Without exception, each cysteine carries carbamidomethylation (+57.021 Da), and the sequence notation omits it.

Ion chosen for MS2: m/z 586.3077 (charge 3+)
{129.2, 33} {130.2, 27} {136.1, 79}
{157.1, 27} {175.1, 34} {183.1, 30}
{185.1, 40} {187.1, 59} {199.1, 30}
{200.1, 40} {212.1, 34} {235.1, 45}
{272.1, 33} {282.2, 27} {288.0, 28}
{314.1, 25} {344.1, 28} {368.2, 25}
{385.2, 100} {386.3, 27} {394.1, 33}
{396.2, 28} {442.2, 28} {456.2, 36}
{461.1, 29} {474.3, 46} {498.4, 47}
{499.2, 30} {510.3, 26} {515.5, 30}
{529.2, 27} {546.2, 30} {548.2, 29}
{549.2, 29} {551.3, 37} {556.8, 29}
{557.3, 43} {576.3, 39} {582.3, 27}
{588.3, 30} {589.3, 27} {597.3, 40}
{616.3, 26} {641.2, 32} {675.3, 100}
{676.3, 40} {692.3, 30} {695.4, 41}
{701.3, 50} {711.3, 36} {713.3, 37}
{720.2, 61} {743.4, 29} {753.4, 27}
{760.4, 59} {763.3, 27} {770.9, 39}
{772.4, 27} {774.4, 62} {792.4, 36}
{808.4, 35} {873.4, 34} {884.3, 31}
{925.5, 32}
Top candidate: IAAELSDLAVVSSDNPR
Probability correct: 99%
Also possible: -
Mods: none; Mass error: +0.6 ppm; Share of listed intensity explained: 28%; Bond coverage: 11 of 16; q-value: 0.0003; Taxon: Trichodesmium erythraeum; Precursor neutral mass: 1755.901 Da; Order taken from the database: I1-A2, A3-E4, S6-D7, L8-A9, S13-D14
Assignments:
ion	m/z
y1	175.1
y2	272.1
y3	386.3
y5	588.3
y6	675.3
y7	774.4
y8	873.4
y10++	529.2
b2	185.1
b4	385.2
b5	498.4
b15++	743.4
a2 or y1-H2O	157.1
y3-H2O or b4-NH3	368.2
y6 13C	676.3

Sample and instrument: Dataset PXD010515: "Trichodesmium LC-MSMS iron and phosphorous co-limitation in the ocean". Species of origin: Trichodesmium erythraeum IMS101. Sample details: strain: IMS101. Protein digestion was performed with trypsin. The mass spectrometer was Orbitrap Fusion. Fragments were measured at unit resolution, so match them within 0.5 m/z.